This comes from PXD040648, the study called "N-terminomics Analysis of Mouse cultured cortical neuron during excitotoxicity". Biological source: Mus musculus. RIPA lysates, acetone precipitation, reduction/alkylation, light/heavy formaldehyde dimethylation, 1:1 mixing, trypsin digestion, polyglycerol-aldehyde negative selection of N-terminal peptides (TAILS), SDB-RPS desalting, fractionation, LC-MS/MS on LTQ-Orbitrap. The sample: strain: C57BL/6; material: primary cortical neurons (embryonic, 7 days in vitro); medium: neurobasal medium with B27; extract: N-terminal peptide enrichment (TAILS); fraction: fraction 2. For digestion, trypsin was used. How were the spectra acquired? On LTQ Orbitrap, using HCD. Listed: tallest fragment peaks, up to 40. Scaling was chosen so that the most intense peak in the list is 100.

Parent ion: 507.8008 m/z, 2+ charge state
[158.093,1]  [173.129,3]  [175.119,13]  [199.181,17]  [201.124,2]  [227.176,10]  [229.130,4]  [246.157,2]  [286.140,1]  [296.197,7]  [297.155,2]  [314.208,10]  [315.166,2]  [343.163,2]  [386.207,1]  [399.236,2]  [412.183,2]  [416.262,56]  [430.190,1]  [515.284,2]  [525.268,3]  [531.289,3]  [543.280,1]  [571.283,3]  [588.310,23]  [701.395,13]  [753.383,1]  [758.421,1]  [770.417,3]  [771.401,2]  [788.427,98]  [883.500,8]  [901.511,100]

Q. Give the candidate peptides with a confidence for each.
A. LLSLGDRQL
Certainty: secure

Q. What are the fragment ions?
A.
173.129	internal-LS-CO
199.181	a2
201.124	internal-LS
227.176	b2
286.140	internal-LGD
296.197	b3-H2O
314.208	b3
386.207	y7-NH3++
399.236	y3-NH3
416.262	y3
531.289	y4
571.283	y5-NH3
588.310	y5
701.395	y6
770.417	y7-H2O
771.401	y7-NH3
788.427	y7
883.500	b8
901.511	y8

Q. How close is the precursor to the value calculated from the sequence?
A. The calculated value is m/z 507.8007, and the resulting error is +0.1 ppm.